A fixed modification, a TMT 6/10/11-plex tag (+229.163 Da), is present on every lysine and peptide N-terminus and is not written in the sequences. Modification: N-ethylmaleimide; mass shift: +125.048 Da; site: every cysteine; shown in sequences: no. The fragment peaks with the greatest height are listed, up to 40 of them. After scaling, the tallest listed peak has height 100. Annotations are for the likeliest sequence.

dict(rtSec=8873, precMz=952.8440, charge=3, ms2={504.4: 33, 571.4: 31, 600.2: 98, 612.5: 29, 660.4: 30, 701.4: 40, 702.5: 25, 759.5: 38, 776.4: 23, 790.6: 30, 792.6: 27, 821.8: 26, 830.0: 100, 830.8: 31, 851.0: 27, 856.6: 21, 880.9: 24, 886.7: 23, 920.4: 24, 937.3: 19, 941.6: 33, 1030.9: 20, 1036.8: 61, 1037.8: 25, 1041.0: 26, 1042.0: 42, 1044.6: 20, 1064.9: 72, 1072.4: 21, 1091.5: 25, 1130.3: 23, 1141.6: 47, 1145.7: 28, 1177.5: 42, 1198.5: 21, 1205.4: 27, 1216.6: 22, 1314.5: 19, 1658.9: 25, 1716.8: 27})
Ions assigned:
- y2, 504.4
- y4, 660.4
- y5, 759.5
- y7, 1044.6
- y8, 1141.6
- y8^2, 571.4
- y9, 1198.5
- b7, 941.6
- b12, 1658.9
- b12^2, 830.0
- b19^2, 1177.5
Assignment: ILSVIGECLDNFGPGCVGVQK
Assignment confidence: 90%
Close rivals: none in contention
PTMs: only the fixed ones
Precursor mass error: +4.7 ppm
Bonds covered: 7 of 20
Species: Mus musculus
Order not fixed by the main ion series: I1-E7, C8-F12, G15-C16, G18-V19, Q20-K21

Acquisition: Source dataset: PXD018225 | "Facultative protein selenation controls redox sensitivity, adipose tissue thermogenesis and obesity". Sample: Mus musculus. Enzymatic digestion was performed using trypsin. Acquired on LTQ Orbitrap Velos with CID. MS2 resolution: low (0.5 m/z tolerance).